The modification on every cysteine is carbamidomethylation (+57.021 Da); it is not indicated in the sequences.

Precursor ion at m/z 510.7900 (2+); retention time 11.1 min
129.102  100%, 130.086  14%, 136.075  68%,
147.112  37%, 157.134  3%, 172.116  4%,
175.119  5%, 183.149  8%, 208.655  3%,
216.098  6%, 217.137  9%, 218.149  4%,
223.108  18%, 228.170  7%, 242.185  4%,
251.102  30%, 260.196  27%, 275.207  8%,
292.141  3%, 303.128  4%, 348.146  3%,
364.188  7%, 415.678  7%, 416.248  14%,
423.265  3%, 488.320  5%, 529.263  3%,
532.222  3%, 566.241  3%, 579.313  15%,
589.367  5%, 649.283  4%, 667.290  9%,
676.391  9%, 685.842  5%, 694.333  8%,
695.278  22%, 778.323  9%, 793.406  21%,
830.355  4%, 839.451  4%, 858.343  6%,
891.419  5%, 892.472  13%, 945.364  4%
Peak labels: 129.102 (y1-H2O+), 130.086 (y1-NH3+), 136.075 (immonium Y), 147.112 (y1+), 218.149 (y2+), 228.170 (b2+), 416.248 (y4+), 579.313 (y5+), 694.333 (y6+), 793.406 (y7+), 892.472 (y8+)
Best candidate: KVVDYPTAK
P(correct): 99%
Mods: none | Formula: C47H77N11O14 | Error: +0.3 ppm | Share of listed intensity explained: 54% | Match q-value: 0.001

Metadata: Cleavage enzyme: trypsin. The spectra were recorded on Q Exactive HF.